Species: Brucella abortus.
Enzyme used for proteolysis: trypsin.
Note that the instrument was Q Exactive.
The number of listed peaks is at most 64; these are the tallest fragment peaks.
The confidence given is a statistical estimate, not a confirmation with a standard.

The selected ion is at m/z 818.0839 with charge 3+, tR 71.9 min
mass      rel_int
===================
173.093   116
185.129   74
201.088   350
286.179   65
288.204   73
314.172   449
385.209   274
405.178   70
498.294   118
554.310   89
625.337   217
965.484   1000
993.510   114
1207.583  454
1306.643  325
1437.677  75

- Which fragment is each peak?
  [(288.20, "y2+"), (554.31, "y4+"), (625.34, "y5+"), (965.48, "y8+"), (1207.58, "y10+"), (1306.64, "y11+"), (1437.68, "y12+"), (201.09, "b2+"), (314.17, "b3+"), (385.21, "b4+"), (498.29, "b5+"), (173.09, "a2+"), (286.18, "a3+"), (185.13, "int IA"), (405.18, "int FEQ")]

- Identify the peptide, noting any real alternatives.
  AEIALLFEQMVNQPQDAHEIR
Assignment confidence: secure, 99%

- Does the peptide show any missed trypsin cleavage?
  Zero missed sites.

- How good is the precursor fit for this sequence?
  Using the theoretical m/z of 818.0812, one obtains an error of +3.4 ppm.